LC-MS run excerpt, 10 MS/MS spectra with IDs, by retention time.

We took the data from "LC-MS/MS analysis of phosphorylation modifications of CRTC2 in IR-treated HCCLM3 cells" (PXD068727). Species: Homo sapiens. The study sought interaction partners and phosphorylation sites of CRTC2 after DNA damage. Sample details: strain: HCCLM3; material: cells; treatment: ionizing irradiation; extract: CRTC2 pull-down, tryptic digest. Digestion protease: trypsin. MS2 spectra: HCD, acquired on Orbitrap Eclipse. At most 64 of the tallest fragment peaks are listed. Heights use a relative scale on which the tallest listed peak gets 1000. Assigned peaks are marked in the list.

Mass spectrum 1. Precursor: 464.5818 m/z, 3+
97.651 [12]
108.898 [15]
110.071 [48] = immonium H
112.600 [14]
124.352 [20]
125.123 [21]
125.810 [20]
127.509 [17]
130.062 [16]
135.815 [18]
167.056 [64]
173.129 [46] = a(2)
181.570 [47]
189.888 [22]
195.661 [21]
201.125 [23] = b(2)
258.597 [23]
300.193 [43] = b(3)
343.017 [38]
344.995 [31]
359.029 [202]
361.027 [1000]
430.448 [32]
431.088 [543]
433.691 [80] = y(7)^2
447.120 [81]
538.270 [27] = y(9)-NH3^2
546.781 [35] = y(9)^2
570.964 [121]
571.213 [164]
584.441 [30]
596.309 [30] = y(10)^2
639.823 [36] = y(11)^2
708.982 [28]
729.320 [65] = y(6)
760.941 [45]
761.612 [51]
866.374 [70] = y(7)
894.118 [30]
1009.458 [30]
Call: LSVLIHNSDEHK (0.90)
Chemical formula: C60H98N18O20
Share of listed intensity explained: 15%
Protein: Structural maintenance of chromosomes protein 4 (SMC4, Q9NTJ3)

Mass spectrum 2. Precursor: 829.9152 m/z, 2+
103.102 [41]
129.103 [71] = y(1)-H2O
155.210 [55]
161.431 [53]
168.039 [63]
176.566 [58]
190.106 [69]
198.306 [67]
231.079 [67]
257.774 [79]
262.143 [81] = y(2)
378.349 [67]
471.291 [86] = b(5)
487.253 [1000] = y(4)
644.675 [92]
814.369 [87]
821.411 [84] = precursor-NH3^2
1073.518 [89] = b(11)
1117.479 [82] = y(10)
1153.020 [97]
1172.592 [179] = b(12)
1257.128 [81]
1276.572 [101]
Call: KAALSASEGEEVPQDK (0.90)
Chemical formula: C69H115N19O28
Share of listed intensity explained: 61%
Protein: Apoptosis-inducing factor 1, mitochondrial (AIFM1, O95831)

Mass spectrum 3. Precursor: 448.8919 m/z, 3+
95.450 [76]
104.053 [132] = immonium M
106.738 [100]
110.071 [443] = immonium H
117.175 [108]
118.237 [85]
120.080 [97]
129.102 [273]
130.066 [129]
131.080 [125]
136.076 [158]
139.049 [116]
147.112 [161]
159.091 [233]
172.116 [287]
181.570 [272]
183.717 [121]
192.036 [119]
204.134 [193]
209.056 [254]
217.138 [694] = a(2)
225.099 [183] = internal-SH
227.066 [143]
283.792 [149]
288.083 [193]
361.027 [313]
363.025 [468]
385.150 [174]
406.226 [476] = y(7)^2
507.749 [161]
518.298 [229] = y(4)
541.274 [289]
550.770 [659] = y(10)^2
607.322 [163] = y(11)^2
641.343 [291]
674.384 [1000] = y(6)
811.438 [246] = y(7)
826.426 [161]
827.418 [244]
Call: MLSDSHGVETIR (0.90)
Chemical formula: C55H93N17O20S
Share of listed intensity explained: 43%
Protein: Pleckstrin homology domain-containing family M member 1 (PLEKHM1, Q9Y4G2)

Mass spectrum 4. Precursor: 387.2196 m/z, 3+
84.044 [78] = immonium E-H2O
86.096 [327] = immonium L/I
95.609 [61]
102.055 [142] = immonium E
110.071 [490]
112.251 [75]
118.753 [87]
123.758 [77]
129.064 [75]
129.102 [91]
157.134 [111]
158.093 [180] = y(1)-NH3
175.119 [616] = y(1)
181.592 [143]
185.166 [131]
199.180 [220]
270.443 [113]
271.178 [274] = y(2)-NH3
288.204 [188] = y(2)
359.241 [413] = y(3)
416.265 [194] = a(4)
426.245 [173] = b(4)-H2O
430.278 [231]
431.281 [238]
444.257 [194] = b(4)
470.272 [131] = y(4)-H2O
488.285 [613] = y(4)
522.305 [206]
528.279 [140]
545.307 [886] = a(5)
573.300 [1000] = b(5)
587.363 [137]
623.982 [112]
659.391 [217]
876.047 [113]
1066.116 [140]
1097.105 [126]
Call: RLSSEVEALR (0.99)
Chemical formula: C48H86N16O17
Share of listed intensity explained: 62%
Protein: Desmoplakin (DSP, P15924)

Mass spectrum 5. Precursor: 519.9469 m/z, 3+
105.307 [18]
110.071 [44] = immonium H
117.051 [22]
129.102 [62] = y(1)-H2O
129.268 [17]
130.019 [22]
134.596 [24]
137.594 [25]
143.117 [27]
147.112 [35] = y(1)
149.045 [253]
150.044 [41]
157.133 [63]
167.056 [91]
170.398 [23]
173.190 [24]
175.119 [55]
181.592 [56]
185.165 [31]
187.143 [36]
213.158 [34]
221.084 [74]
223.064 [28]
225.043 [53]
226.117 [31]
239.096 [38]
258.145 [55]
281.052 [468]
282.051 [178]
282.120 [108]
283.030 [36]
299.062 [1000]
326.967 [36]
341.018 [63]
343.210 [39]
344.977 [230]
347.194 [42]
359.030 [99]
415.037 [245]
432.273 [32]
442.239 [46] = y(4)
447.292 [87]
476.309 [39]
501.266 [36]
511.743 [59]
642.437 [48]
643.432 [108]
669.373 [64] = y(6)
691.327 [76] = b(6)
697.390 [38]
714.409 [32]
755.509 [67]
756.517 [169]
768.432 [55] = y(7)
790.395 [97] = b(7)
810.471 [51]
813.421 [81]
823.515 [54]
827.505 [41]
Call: KMC(+57.02)SLAVVNLGTHK (0.90)
Chemical formula: C66H116N20O19S2
Share of listed intensity explained: 9%
Protein: Gem-associated protein 4 (GEMIN4, P57678)

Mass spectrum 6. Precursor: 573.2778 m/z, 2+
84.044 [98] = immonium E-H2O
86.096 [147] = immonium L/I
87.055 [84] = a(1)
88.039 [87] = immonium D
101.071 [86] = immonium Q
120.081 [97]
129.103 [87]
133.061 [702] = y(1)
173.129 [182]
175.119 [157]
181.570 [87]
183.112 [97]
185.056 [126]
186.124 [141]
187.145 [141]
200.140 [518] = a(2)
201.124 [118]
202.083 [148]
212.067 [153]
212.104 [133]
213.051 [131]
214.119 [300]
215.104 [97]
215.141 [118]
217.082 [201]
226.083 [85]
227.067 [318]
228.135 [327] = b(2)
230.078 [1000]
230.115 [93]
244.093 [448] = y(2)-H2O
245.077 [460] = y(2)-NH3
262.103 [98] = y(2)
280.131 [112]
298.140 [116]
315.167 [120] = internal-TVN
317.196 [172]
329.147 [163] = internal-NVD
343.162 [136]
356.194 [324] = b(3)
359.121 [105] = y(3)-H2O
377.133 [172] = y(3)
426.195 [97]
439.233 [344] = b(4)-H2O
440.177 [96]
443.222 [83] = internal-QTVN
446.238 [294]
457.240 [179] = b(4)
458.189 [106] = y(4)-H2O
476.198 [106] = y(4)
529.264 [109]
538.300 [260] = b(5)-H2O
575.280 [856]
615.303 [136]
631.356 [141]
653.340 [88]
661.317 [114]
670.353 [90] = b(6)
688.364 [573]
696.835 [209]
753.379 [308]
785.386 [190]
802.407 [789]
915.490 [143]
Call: NLQTVNVDEN (0.99)
Chemical formula: C46H76N14O20
Share of listed intensity explained: 37%
Protein: Large ribosomal subunit protein eL31 (RPL31, P62899)

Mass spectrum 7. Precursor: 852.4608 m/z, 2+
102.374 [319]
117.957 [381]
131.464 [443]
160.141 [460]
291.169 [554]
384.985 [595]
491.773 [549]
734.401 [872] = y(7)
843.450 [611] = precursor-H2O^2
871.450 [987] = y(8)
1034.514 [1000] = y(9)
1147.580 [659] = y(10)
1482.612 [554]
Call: KTEVVIYHGMSALQK (0.90)
Chemical formula: C76H126N20O22S
Share of listed intensity explained: 52%
Protein: Chromodomain-helicase-DNA-binding protein 1-like (CHD1L, Q86WJ1)

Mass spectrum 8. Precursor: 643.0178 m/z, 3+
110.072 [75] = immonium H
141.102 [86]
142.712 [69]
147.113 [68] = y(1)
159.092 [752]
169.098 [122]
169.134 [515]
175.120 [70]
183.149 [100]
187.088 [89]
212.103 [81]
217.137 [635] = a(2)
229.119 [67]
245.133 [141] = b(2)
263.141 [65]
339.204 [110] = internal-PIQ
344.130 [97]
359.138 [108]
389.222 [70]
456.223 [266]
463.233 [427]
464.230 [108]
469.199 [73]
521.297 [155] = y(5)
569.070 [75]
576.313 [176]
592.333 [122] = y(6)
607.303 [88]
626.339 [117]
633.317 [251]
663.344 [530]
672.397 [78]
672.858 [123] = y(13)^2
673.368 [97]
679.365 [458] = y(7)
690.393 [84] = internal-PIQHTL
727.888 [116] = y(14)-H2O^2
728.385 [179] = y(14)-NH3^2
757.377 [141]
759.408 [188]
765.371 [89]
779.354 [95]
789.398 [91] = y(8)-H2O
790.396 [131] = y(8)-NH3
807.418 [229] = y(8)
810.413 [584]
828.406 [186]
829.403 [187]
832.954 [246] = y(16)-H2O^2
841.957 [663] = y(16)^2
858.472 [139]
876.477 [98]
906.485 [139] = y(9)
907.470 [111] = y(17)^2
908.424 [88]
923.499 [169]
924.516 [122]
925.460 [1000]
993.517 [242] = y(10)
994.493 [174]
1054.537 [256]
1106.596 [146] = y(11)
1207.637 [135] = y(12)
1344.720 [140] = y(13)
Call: IMPIQHTLSVQSASSTVK (0.99)
Chemical formula: C83H143N23O27S
Share of listed intensity explained: 36%
Protein: MAP7 domain-containing protein 3 (MAP7D3, Q8IWC1)

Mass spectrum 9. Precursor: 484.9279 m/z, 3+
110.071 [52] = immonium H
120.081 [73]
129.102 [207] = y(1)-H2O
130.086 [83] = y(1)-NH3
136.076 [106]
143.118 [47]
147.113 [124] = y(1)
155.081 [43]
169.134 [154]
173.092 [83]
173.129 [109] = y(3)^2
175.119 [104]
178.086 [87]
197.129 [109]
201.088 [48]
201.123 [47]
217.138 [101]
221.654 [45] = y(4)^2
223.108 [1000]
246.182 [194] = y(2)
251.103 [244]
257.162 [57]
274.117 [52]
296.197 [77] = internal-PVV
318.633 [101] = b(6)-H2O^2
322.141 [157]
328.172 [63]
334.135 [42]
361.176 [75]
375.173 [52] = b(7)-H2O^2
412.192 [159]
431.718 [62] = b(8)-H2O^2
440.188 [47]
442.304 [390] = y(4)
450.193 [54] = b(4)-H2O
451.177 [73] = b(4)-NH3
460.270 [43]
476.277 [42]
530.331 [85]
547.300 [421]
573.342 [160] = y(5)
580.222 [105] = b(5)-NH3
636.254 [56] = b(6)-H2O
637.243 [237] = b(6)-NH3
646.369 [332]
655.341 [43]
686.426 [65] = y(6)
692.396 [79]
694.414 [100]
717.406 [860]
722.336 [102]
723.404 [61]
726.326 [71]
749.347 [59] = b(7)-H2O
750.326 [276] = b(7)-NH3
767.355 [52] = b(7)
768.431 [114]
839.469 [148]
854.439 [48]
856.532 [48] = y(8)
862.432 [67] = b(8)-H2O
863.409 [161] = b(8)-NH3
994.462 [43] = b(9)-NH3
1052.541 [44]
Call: QAMHEGLLMPVVK (0.99)
Chemical formula: C64H109N17O17S2
Share of listed intensity explained: 35%
Protein: DNA polymerase delta catalytic subunit (POLD1, P28340)

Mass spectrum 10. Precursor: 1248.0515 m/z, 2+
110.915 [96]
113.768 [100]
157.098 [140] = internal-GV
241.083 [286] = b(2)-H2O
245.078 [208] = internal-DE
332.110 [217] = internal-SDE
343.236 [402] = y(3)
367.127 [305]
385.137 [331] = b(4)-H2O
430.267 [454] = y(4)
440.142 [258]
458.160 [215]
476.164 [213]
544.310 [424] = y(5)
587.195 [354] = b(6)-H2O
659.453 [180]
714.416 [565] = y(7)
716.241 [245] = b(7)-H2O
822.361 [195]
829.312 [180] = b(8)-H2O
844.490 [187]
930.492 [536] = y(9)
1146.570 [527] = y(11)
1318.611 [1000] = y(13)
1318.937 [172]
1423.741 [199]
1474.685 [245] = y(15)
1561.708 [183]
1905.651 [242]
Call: EEGSSDEISSGVGDSESEGLNSPVK (0.90)
Chemical formula: C99H159N27O48
Share of listed intensity explained: 71%
Protein: DNA mismatch repair protein Msh6 (MSH6, P52701)